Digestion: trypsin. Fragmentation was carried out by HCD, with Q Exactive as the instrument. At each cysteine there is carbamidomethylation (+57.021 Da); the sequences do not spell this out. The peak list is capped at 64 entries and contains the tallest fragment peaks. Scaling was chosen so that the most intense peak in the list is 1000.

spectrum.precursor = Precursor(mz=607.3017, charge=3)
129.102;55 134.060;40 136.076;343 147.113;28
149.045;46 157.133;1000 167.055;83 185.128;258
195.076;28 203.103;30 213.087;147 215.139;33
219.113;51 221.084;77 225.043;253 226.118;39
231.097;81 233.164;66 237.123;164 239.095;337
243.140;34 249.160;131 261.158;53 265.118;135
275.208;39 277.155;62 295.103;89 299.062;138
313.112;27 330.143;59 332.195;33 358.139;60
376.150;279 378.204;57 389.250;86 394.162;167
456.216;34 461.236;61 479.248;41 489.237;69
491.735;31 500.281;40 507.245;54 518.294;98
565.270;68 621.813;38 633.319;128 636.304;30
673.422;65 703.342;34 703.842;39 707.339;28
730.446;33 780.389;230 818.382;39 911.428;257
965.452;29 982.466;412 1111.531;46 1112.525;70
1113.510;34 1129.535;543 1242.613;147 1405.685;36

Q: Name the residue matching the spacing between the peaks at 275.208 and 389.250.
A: Observed difference: 114.042. Matching residue: asparagine (N). Residue mass: 114.043.

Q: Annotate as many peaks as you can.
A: 147.113 y1, 275.208 y2, 389.250 y3, 518.294 y4, 633.319 y5, 780.389 y6, 911.428 y7, 456.216 y7++, 982.466 y8, 491.735 y8++, 1129.535 y9, 565.270 y9++, 1242.613 y10, 621.813 y10++, 1405.685 y11, 703.342 y11++, 818.382 y13++, 185.128 b2, 129.102 y1-H2O, 500.281 y4-H2O, 1111.531 y9-H2O, 157.133 a2, 203.103 internal ET-CO, 213.087 internal ET-H2O, 219.113 internal FA, 231.097 internal ET, 233.164 internal IF-CO, 237.123 internal TY-CO, 249.160 internal YI-CO, 261.158 internal IF, 265.118 internal TY, 277.155 internal YI, 332.195 internal IFA, 376.150 internal ETY-H2O, 378.204 internal TYI, 394.162 internal ETY, 507.245 internal IETY, 136.076 Y immonium, 703.842 y11++ isotope

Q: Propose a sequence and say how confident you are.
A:
#1 AIETYIFAMFDENKK (99%)

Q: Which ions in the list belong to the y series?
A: y1, y2, y3, y4, y5, y6, y7, y8, y9, y10, y11 and y13.

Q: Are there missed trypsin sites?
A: Yes; the enzyme missed 1, after K14.

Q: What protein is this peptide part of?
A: Glucan endo-1,3-beta-glucosidase, acidic isoform (BG2, P33157, Arabidopsis thaliana), residues 301 to 315; number of other genes with the same peptide: 4.

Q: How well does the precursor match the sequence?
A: We calculate m/z 607.3027, so the error is -1.6 ppm.